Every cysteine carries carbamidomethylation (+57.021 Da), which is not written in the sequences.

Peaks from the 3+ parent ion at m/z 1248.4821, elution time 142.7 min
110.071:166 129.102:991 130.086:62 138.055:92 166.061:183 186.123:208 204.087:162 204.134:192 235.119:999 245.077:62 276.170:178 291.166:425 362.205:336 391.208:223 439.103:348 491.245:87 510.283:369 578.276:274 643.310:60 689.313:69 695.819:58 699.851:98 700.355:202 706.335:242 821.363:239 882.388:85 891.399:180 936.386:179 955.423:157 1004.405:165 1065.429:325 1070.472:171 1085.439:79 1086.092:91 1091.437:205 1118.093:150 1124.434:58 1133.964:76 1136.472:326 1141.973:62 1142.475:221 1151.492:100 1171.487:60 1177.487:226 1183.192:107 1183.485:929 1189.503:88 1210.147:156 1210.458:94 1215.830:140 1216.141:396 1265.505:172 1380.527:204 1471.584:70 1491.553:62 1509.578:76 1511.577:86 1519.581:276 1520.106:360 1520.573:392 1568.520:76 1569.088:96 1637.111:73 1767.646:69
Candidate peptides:
#1 FKPHPSNMMSKLS[+79.9663]S[+79.9663]EDEEEDEAEDDQSEASGK (confidence 90%)
PTMs: phosphorylation on S13 and phosphorylation on S14
Calculated monoisotopic mass: 3742.4213 Da
Bonds covered: 18 of 31
Protein: Neuroguidin (NGDN, Q8NEJ9)
Organism: Homo sapiens
Order taken from the database: F1-K2, P3-H4, P5-K11, S13-D16, G31-K32
Fragment annotation:
110.071 166 imm. H
129.102 991 y1-18
130.086 62 y1-17
138.055 92 unknown
166.061 183 unknown
186.123 208 y2-18
204.087 162 unknown
204.134 192 y2
235.119 999 unknown
245.077 62 unknown
276.170 178 b2
291.166 425 y3
362.205 336 y4
391.208 223 unknown
439.103 348 unknown
491.245 87 y5
510.283 369 b4
578.276 274 y6
643.310 60 b11^2
689.313 69 y7-17
695.819 58 unknown
699.851 98 b12^2
700.355 202 unknown
706.335 242 y7
821.363 239 y8
882.388 85 b15-98^2
891.399 180 unknown
936.386 179 y9
955.423 157 unknown
1004.405 165 b17-98^2
1065.429 325 y10
1070.472 171 unknown
1085.439 79 unknown
1086.092 91 unknown
1091.437 205 unknown
1118.093 150 unknown
1124.434 58 unknown
1133.964 76 unknown
1136.472 326 y11
1141.973 62 unknown
1142.475 221 unknown
1151.492 100 unknown
1171.487 60 unknown
1177.487 226 unknown
1183.192 107 unknown
1183.485 929 unknown
1189.503 88 unknown
1210.147 156 unknown
1210.458 94 unknown
1215.830 140 precursor-98^3
1216.141 396 unknown
1265.505 172 y12
1380.527 204 y13
1471.584 70 unknown
1491.553 62 y14-18
1509.578 76 y14
1511.577 86 unknown
1519.581 276 unknown
1520.106 360 unknown
1520.573 392 unknown
1568.520 76 unknown
1569.088 96 unknown
1637.111 73 y29-98^2
1767.646 69 y16

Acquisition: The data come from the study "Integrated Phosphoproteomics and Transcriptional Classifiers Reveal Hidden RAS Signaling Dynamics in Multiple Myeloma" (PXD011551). Sample: Homo sapiens. The sample: health: multiple myeloma; strain: AMO-1; extract: phosphopeptide enrichment (Fe3+-IMAC). The proteins underwent trypsin digestion. Fragment spectra were generated by HCD and measured on Q Exactive Plus.